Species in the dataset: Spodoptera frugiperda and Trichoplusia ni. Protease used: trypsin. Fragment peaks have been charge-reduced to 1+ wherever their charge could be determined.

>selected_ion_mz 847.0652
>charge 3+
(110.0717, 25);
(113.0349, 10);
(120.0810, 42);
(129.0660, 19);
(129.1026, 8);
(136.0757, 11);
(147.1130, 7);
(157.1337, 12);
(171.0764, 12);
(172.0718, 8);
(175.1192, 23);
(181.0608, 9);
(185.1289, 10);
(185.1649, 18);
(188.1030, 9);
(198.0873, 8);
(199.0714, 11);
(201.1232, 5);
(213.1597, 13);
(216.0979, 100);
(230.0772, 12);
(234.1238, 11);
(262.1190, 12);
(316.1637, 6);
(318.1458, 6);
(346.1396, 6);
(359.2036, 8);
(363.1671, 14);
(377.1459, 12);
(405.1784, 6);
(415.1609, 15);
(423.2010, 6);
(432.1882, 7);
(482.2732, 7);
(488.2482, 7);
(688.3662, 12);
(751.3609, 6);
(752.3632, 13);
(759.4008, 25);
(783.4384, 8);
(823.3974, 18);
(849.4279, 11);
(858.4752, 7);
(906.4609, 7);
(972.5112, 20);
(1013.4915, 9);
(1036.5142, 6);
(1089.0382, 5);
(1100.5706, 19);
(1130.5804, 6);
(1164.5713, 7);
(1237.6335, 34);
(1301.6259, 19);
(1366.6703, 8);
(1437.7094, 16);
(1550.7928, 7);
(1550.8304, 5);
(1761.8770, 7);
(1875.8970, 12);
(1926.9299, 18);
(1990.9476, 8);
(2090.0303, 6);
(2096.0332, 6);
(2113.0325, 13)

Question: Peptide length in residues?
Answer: 22 residues.

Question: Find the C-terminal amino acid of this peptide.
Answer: R = arginine.

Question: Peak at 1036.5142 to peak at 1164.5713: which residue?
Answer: Peak-to-peak difference 128.0571; matches glutamine (Q), residue mass 128.0586.

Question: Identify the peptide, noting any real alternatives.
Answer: TNFSVDNFLAEHQNVASLETM[Oxidation]R - 0.99

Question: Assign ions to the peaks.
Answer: {"b2": 216.10, "imm. F": 120.08, "y11-CH4SO": 1237.63, "y7-CH4SO": 759.40, "imm. H": 110.07, "y1": 175.12, "y9-CH4SO": 972.51, "y11": 1301.63, "y10-CH4SO": 1100.57, "y7": 823.40, "y17-CH4SO": 1926.93, "y13-CH4SO": 1437.71, "b3": 363.17, "y19-CH4SO": 2113.03, "y6": 752.36, "DN internal": 230.08, "y6-CH4SO": 688.37, "DNF internal": 377.15, "LA-CO internal": 157.13, "NF internal": 262.12, "y16": 1875.90, "b2-NH3": 199.07, "NF-CO internal": 234.12, "LA internal": 185.13, "a2": 188.10, "b2-H2O": 198.09, "y3-CH4SO": 359.20, "y17": 1990.95, "y12-CH4SO": 1366.67, "y4-CH4SO": 488.25, "y8-CH4SO": 858.48, "y14-CH4SO": 1550.79, "y15": 1761.88, "b4-H2O": 432.19, "y10": 1164.57, "y9": 1036.51, "b3-NH3": 346.14, "y3": 423.20, "y18": 2090.03, "y13++": 751.36, "SL internal": 201.12, "y19++": 1089.04}

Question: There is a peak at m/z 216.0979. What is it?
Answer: What appears at m/z 216.0979 is b2, namely the first 2 residues (TN), charge 1+.